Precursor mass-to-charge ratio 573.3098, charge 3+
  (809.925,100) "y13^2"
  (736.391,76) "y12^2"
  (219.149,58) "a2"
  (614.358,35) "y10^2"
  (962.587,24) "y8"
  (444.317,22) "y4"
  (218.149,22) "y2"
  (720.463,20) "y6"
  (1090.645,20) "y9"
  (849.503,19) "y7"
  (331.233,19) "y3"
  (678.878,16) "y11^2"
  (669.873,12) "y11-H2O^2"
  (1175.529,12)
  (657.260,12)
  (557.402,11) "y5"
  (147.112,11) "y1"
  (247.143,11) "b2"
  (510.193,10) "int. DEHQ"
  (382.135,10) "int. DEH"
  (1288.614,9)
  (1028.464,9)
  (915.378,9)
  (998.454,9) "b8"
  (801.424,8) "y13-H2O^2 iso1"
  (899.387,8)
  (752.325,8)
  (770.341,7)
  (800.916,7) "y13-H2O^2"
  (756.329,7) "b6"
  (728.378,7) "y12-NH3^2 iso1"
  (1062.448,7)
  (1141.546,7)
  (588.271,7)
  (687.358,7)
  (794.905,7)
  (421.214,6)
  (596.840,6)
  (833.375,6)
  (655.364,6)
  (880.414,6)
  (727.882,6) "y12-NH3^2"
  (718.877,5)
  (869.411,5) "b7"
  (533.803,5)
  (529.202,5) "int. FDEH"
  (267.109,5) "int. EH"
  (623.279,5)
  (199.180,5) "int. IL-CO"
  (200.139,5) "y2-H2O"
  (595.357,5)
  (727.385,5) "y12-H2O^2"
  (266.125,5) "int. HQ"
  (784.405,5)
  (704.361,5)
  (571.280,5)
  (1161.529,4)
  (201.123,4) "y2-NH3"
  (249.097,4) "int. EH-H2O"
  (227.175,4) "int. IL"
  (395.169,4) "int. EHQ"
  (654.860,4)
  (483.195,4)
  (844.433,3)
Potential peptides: {"VFDEHQLEYILLAK": 0.99}
Modifications: none | Chemical formula: C81H124N18O23 | Theoretical neutral mass: 1716.9087 Da | Error: -0.6 ppm | Intensity explained: 76% | Bond coverage: 13 of 13 | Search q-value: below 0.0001 | Order taken from the database: none

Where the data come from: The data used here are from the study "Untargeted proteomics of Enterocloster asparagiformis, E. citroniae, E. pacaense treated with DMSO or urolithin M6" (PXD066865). Enzyme: trypsin. Which instrument? Orbitrap Fusion.